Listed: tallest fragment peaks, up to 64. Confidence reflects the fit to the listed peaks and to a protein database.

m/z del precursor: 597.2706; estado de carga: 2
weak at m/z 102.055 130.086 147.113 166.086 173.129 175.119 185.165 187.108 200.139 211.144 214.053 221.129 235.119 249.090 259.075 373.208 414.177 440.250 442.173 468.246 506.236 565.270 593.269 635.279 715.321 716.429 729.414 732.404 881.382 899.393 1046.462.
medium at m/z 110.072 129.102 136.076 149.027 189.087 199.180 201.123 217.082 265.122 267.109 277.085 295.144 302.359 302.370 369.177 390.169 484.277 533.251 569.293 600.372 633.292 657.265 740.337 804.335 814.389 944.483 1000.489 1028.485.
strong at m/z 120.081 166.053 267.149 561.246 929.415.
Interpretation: FFEHPGVDVM[Oxidation], probability 99%
Modified residues: oxidation on M10; Calculated monoisotopic mass: 1192.5223 Da; Bonds covered: 7 of 9; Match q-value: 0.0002; Neutral mass: 1192.527 Da; Peptide ends: one end was not made by the enzyme
Peaks accounted for:
m/z 166.053: y1
m/z 120.081: imm(F)
m/z 929.415: b8
m/z 561.246: b4
m/z 267.149: a2
m/z 110.072: imm(H)
m/z 265.122: y2
m/z 1028.485: b9
m/z 533.251: a4
m/z 633.292: y6
m/z 369.177: PGVD internal
m/z 569.293: y6-CH4SO
m/z 1000.489: a9
m/z 201.123: y2-CH4SO
m/z 814.389: b7
m/z 295.144: b2
m/z 267.109: EH internal
m/z 468.246: PGVDV internal
m/z 565.270: precursor-CH4SO(2+)
m/z 899.393: y8
m/z 715.321: b6
m/z 102.055: imm(E)
m/z 881.382: y8-H2O
m/z 414.177: FEH internal
m/z 1046.462: y9
m/z 235.119: HP internal

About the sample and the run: Sample source (organism): Legionella pneumophila. The protease here was trypsin. The peptide ions were fragmented by HCD; the mass spectrometer was Q Exactive.